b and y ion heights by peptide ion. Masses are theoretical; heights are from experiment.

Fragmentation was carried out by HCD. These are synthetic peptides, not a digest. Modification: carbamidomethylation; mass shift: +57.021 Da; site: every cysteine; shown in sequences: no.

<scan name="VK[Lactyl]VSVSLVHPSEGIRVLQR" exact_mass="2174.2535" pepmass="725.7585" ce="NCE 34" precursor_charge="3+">
<mz>175.119 300.192 303.178 393.242 399.260 442.776 486.292 515.330 585.361 672.393 785.477 884.545 1291.723 1390.791</mz>
<intensity>0.45 1.00 0.02 0.22 0.05 0.15 0.12 0.03 0.51 0.12 0.77 0.70 0.63 0.11</intensity>
<ann>"y1" "b2" "y2" "b7^2" "b3" "b8^2" "b4" "y4" "b5" "b6" "b7" "b8" "y11" "y12"</ann>
</scan>

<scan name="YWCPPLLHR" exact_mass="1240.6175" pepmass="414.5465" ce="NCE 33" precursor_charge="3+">
<mz>156.593 175.119 312.178 318.203 350.150 366.729 425.262 446.745 510.181 538.346 607.233 635.399 732.452 892.482</mz>
<intensity>0.02 0.43 0.28 0.27 0.15 0.34 0.47 0.04 0.14 0.23 0.03 1.00 0.42 0.03</intensity>
<ann>"y2^2" "y1" "y2" "y5^2" "b2" "y6^2" "y3" "y7^2" "b3" "y4" "b4" "y5" "y6" "y7"</ann>
</scan>

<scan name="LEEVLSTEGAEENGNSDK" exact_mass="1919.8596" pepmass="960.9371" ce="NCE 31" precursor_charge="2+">
<mz>147.113 243.134 262.140 349.172 372.177 463.215 471.245 520.236 575.236 584.329 625.760 634.279 669.276 671.361 725.818 763.322 839.874 892.364 901.451 958.473 963.401 1020.423 1029.510 1149.465 1250.513 1337.545 1450.629 1549.698 1678.740 1807.783</mz>
<intensity>0.05 0.77 0.05 0.09 1.00 0.06 0.49 0.17 0.01 0.07 0.01 0.21 0.01 0.02 0.01 0.11 0.01 0.15 0.01 0.01 0.09 0.44 0.01 0.26 0.28 0.45 0.26 0.05 0.02 0.01</intensity>
<ann>"y1" "b2" "y2" "y3" "b3" "y4" "b4" "y5" "y11^2" "b5" "y12^2" "y6" "y13^2" "b6" "y14^2" "y7" "y16^2" "y8" "b8" "b9" "y9" "y10" "b10" "y11" "y12" "y13" "y14" "y15" "y16" "y17"</ann>
</scan>

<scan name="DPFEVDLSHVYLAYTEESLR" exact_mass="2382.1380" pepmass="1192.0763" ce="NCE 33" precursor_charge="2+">
<mz>175.119 213.087 288.203 360.155 375.235 489.198 504.278 588.266 633.320 703.293 734.368 740.875 784.391 816.377 897.431 898.447 903.409 947.981 968.468 1012.502 1040.468 1081.552 1086.036 1134.563 1139.537 1244.616 1302.600 1343.684 1415.684 1480.743 1486.721 1567.775 1680.859 1795.886 1894.954</mz>
<intensity>0.19 0.16 0.05 0.26 0.17 0.56 0.13 0.32 0.07 0.27 0.15 0.06 0.02 0.13 0.29 0.13 0.12 0.04 0.42 0.10 0.12 0.32 0.05 0.24 0.14 1.00 0.08 0.55 0.05 0.51 0.02 0.48 0.16 0.20 0.07</intensity>
<ann>"y1" "b2" "y2" "b3" "y3" "b4" "y4" "b5" "y5" "b6" "y6" "y12^2" "y13^2" "b7" "y7" "y15^2" "b8" "y16^2" "y8" "y17^2" "b9" "y9" "y18^2" "y19^2" "b10" "y10" "b11" "y11" "b12" "y12" "b13" "y13" "y14" "y15" "y16"</ann>
</scan>

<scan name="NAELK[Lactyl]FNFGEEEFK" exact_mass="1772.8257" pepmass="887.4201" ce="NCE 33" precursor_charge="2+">
<mz>147.113 186.087 294.181 315.130 423.224 428.214 552.266 628.330 673.817 681.309 730.359 738.330 775.398 885.399 999.442 1146.510 1346.626 1459.710 1588.753</mz>
<intensity>0.13 0.78 0.21 0.85 0.09 0.15 0.21 0.07 0.02 0.09 0.01 0.38 0.01 0.37 0.56 1.00 0.46 0.27 0.07</intensity>
<ann>"y1" "b2" "y2" "b3" "y3" "b4" "y4" "b5" "y10^2" "y5" "y11^2" "y6" "b6" "y7" "y8" "y9" "y10" "y11" "y12"</ann>
</scan>

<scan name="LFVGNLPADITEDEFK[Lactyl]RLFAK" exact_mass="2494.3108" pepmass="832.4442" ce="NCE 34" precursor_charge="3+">
<mz>147.113 183.113 218.150 261.160 360.228 365.218 531.293 634.404 784.920 842.433 926.478 927.493 981.588 983.020 1068.552 1110.631 1118.086 1225.658 1354.700 1455.748 1568.832 1683.859 1754.896 1851.949</mz>
<intensity>0.32 0.11 0.16 0.71 0.07 0.08 0.06 0.10 0.13 0.10 1.00 0.41 0.09 0.15 0.17 0.14 0.17 0.11 0.08 0.39 0.15 0.07 0.07 0.21</intensity>
<ann>"y1" "y3^2" "y2" "b2" "b3" "y3" "b5" "y5" "y12^2" "y13^2" "y15^2" "b9" "y7" "y16^2" "y18^2" "y8" "y19^2" "y9" "y10" "y11" "y12" "y13" "y14" "y15"</ann>
</scan>

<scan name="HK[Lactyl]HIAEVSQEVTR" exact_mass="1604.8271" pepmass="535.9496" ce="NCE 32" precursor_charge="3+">
<mz>175.119 238.124 276.167 294.666 316.672 330.185 338.182 375.235 394.706 444.240 474.243 475.241 487.756 504.278 588.325 616.307 632.336 659.362 716.365 719.368 788.405 818.437 887.473 947.479 974.505 1018.516</mz>
<intensity>0.61 0.12 0.26 0.52 0.03 0.43 0.25 0.19 0.70 0.20 0.03 0.39 0.16 0.30 0.10 0.12 0.31 0.17 0.01 1.00 0.25 0.31 0.05 0.14 0.03 0.11</intensity>
<ann>"y1" "b3^2" "y2" "b4^2" "y5^2" "b5^2" "b2" "y3" "b6^2" "b7^2" "y8^2" "b3" "b8^2" "y4" "b4" "b10^2" "y5" "b5" "b12^2" "y6" "b6" "y7" "b7" "y8" "b8" "y9"</ann>
</scan>